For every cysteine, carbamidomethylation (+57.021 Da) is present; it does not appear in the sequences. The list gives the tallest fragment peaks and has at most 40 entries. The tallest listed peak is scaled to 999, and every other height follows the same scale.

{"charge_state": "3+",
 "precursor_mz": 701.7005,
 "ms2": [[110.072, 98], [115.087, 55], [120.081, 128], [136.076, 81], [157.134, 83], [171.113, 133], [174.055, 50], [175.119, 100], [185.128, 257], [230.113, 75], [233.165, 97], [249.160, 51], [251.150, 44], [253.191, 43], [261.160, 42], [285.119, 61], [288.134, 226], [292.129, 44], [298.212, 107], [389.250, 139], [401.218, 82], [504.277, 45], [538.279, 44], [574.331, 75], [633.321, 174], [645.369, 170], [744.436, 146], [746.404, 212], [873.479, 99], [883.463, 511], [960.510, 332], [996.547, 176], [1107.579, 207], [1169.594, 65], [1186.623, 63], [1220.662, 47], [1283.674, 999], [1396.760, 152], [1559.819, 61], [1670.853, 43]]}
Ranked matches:
1. IGSGTQYLPW(+3.99)IHIEDLTR - 90%
Mods: oxidation to kynurenine on W10 | Formula: C95H147N25O29 | Theoretical neutral mass: 2102.0797 Da | Precursor mass error: +0.0 ppm | Protein match: SFRICE_009682 (SFRICE_009682, A0A2H1WEE5) | Protein positions: 186-203 | Neutral mass: 2102.080 Da | Order taken from the database: I1-G2, S3-Q6, L16-T17
Interpreted peaks:
mz,ion
175.12,y1
389.25,y3
504.28,y4
633.32,y5
746.40,y6
883.46,y7
996.55,y8
1186.62,y9
1283.67,y10
1396.76,y11
1559.82,y12
171.11,b2
1169.59,y9-NH3
1670.85,y13-NH3
230.11,internal-TQ
251.15,internal-IH
288.13,internal-PW(+3.99)
292.13,internal-QY
401.22,internal-LPW(+3.99)
538.28,internal-PW(+3.99)IH
110.07,imm(H)
136.08,imm(Y)

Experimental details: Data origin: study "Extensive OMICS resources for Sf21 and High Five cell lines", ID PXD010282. Species listed for the study: Spodoptera frugiperda and Trichoplusia ni. Conditions of this sample: strain: Sf21; material: cells; extract: tryptic peptides, high pH reversed-phase prefractionated; method: MaxQuant Andromeda peak list, HCD FTMS. Proteolysis was carried out with trypsin. Fragment m/z values are singly charged equivalents where a charge could be assigned, and as recorded otherwise.